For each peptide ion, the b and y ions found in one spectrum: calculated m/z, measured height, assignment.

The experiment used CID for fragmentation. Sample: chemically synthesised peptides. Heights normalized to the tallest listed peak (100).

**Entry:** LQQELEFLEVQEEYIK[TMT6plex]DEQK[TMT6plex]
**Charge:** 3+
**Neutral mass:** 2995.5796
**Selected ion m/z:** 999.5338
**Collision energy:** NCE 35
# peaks
370.208 [5] [b3] 376.276 [23] [y1] 499.251 [7] [b4] 504.334 [9] [y2] 553.335 [20] [y5^2+]
609.877 [20] [y6^2+] 612.335 [7] [b5] 633.377 [14] [y3] 691.408 [18] [y7^2+] 741.378 [9] [b6]
748.404 [16] [y4] 755.930 [16] [y8^2+] 820.451 [32] [y9^2+] 884.480 [61] [y10^2+] 888.446 [18] [b7]
934.014 [50] [y11^2+] 1001.530 [2] [b8] 1055.078 [84] [y13^2+] 1105.662 [2] [y5] 1125.099 [9] [b16^2+]
1128.612 [100] [y14^2+] 1130.573 [11] [b9] 1193.133 [70] [y15^2+] 1229.641 [9] [b10] 1247.134 [5] [b18^2+]
1249.675 [45] [y16^2+] 1311.163 [9] [b19^2+] 1314.196 [34] [y17^2+] 1357.700 [5] [b11] 1378.226 [52] [y18^2+]
1381.809 [5] [y7] 1486.742 [5] [b12] 1510.852 [5] [y8] 1639.894 [2] [y9]

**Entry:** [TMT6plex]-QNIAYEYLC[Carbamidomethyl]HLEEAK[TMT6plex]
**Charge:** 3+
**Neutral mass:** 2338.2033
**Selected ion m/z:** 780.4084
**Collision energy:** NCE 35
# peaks
358.229 [5] [b1] 376.276 [34] [y1] 447.313 [32] [y2] 472.272 [5] [b2] 478.274 [16] [y6^2+]
558.289 [16] [y7^2+] 576.355 [42] [y3] 585.356 [11] [b3] 614.831 [8] [y8^2+] 656.393 [24] [b4]
696.363 [18] [y9^2+] 705.398 [100] [y4] 760.884 [5] [y10^2+] 761.372 [55] [b10^2+] 817.914 [28] [b11^2+]
818.482 [88] [y5] 819.456 [35] [b5] 842.416 [4] [y11^2+] 877.935 [4] [y12^2+] 882.435 [49] [b12^2+]
934.477 [4] [y13^2+] 946.956 [52] [b13^2+] 948.499 [56] [b6] 955.541 [27] [y6] 982.475 [24] [b14^2+]
991.498 [7] [y14^2+] 1111.562 [28] [b7] 1115.572 [15] [y7] 1224.646 [26] [b8] 1228.656 [4] [y8]
1384.677 [30] [b9] 1391.719 [1] [y9]

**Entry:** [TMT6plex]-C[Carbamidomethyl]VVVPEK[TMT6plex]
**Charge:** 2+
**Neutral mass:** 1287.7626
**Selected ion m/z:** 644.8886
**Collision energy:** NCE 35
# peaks
376.276 [40] [y1] 390.201 [26] [b1] 489.269 [58] [b2] 505.318 [3] [y2] 588.338 [52] [b3]
602.371 [100] [y3] 687.406 [85] [b4] 701.440 [31] [y4] 784.459 [2] [b5] 800.508 [27] [y5]
899.576 [16] [y6] 913.501 [17] [b6]